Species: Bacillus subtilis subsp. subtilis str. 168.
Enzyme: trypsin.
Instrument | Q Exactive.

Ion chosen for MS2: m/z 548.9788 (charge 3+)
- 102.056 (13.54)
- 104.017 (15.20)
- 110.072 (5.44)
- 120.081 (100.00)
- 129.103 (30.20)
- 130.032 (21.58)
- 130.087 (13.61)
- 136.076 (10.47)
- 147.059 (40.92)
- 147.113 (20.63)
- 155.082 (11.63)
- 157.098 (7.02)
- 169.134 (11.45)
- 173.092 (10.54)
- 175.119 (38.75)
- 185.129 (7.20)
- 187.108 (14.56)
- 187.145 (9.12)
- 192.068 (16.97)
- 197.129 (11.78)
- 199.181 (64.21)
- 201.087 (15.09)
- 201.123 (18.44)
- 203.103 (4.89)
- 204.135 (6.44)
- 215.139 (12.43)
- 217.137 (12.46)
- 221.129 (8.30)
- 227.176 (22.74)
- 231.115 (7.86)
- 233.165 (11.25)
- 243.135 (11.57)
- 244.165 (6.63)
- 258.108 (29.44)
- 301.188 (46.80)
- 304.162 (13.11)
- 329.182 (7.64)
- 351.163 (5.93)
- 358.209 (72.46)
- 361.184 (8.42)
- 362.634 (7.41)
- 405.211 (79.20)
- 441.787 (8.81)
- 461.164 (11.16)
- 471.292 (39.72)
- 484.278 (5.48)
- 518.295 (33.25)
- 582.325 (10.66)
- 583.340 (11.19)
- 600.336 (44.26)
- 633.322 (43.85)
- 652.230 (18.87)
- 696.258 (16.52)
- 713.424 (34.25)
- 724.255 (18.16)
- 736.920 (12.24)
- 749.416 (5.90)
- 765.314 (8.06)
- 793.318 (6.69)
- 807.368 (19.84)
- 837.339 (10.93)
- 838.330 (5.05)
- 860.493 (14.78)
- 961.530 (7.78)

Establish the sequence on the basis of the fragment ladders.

Converting the precursor at m/z 548.9788 (3+) to neutral mass gives 1643.915 Da.

y series, C-terminal residue first, counted from water plus a proton (19.018):
y1 147.113: +128.095 = K
y2 204.135: +57.022 = G
y3 301.188: +97.053 = P
y4 358.209: +57.021 = G
y5 471.292: +113.083 = L/I
y6 600.336: +129.044 = E
y7 713.424: +113.088 = L/I
y8 860.493: +147.069 = F
y9 961.530: +101.037 = T
Subtracting the last y ion from MH+: 683.39 = unidentified residues

b series, read from the N-terminus, beginning at a proton (1.007):
b2 227.176: +226.169 = a mass that would fit L/I + L/I
b(n) 484.278: +257.102 = possibly A + W, or E + Q (order not shown)
b(n) 583.340: +99.062 = V

b 583.340 plus y 961.530 differs from the neutral mass plus two protons by 101.06 = T

Combined: [gap 226.169][gap 257.102]VTTFLELGPGK. These steps give only the mass of each gap. Mass does not tell L from I, so L stands for either.

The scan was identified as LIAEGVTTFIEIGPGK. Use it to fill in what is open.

226.169 = LI (calculated 226.168)
257.102 = AEG (calculated 257.101)
Total: 1643.913 Da calculated, 1643.915 Da from the precursor.

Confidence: 0.99
Peak assignments: 102.06: imm(E), 120.08: imm(F), 129.10: y1-H2O, 130.09: y1-NH3, 147.11: y1, 155.08: internal GP, 157.10: internal GV, 173.09: internal AE-CO, 185.13: internal IA, 187.11: y2-NH3, 199.18: a2, 201.09: internal AE, 201.12: internal VT, 203.10: internal TT, 204.14: y2, 215.14: internal IE-CO, 227.18: b2, 243.14: internal IE, 258.11: internal AEG, 301.19: y3, 358.21: y4, 471.29: y5, 484.28: b5, 582.33: y6-H2O, 583.34: b6, 600.34: y6, 713.42: y7, 860.49: y8, 961.53: y9